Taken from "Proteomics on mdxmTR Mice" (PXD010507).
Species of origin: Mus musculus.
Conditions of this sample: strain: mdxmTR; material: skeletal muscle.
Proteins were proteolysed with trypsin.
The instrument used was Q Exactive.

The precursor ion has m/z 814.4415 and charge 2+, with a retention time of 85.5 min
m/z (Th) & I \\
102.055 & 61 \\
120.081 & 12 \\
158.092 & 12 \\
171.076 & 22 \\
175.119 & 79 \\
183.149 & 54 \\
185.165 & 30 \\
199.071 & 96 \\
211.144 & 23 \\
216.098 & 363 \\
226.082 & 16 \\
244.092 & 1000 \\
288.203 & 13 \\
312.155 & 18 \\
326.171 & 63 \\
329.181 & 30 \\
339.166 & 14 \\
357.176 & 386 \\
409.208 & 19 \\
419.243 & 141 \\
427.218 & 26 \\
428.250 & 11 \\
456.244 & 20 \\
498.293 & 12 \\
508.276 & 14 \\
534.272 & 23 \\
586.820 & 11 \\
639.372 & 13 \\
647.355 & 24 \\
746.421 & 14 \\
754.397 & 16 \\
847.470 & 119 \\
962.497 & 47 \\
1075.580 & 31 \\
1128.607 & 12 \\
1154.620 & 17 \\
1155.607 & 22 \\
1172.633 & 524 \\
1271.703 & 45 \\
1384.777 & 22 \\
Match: [+57.0215]-GELVPLDTVLDMLR, 65%; else other, 35%
Neutral mass: 1626.868 Da
Ions assigned: 244.09 is b2, 1172.63 is y10, 357.18 is b3, 216.10 is a2, 419.24 is y3, 847.47 is y7, 175.12 is y1, 326.17 is PLD internal, 102.06 is imm. E, 183.15 is PL-CO internal, 962.50 is y8, 1271.70 is y11, 1075.58 is y9, 329.18 is a3, 427.22 is PLDT internal, 647.36 is y5, 534.27 is y4, 211.14 is PL internal, 1155.61 is y10-NH3, 1384.78 is y12, 456.24 is b4, 1154.62 is y10-H2O, 226.08 is b2-H2O, 339.17 is b3-H2O, 746.42 is y6, 288.20 is y2, 639.37 is PLDTVL internal, 158.09 is y1-NH3, 586.82 is y10²⁺, 428.25 is a4